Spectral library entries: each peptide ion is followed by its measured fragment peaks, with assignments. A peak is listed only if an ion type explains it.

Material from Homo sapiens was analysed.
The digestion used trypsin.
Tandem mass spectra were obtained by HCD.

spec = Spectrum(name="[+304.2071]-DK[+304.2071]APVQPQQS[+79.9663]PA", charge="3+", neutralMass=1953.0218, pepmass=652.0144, msms=[(187.11, 51, "y2"), (198.12, 5, "int. QP-CO"), (226.12, 17, "int. QP"), (256.13, 15, "y3-H3PO4"), (305.21, 9, "tag ion"), (325.19, 4, "int. PVQ"), (354.18, 6, "int. QPQ"), (384.19, 8, "y4-H3PO4"), (420.24, 10, "b1"), (426.77, 9, "b2(2+)"), (462.29, 41, "b3(2+)"), (510.82, 8, "b4(2+)"), (560.35, 42, "b5(2+)"), (609.30, 10, "y6-H3PO4"), (624.38, 100, "b6(2+)"), (707.27, 8, "y6"), (736.94, 16, "b8(2+)"), (800.97, 3, "b9(2+)"), (835.48, 7, "b10-H3PO4(2+)"), (852.54, 4, "b2"), (923.58, 8, "b3"), (1119.70, 6, "b5"), (1247.76, 8, "b6")])
Reliability: near certain

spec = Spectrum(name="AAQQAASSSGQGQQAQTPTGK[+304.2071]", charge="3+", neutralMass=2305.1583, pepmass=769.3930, msms=[(143.08, 12, "b2"), (171.11, 7, "int. TP-CO"), (172.11, 4, "int. AQ-CO"), (186.09, 13, "int. GQ"), (199.11, 6, "int. TP"), (200.10, 19, "int. AQ"), (212.10, 6, "int. QT-H2O"), (230.11, 4, "int. QT"), (257.12, 13, "int. QQ"), (271.14, 15, "b3"), (305.21, 5, "tag ion"), (314.14, 6, "int. QGQ"), (328.16, 11, "int. AQQ"), (353.72, 19, "y4(2+)"), (382.17, 12, "b4-NH3"), (385.18, 4, "int. GQQA"), (395.24, 3, "y5-H2O(2+)"), (399.20, 11, "b4"), (404.25, 6, "y5(2+)"), (451.32, 10, "y1"), (453.21, 7, "b5-NH3"), (470.23, 14, "b5"), (508.34, 37, "y2"), (541.27, 7, "b6"), (609.39, 30, "y3"), (628.30, 4, "b7"), (688.43, 5, "y4-H2O"), (706.44, 100, "y4"), (807.49, 23, "y5"), (917.53, 3, "y6-H2O"), (935.54, 4, "y6"), (1006.58, 5, "y7")])
Reliability: near certain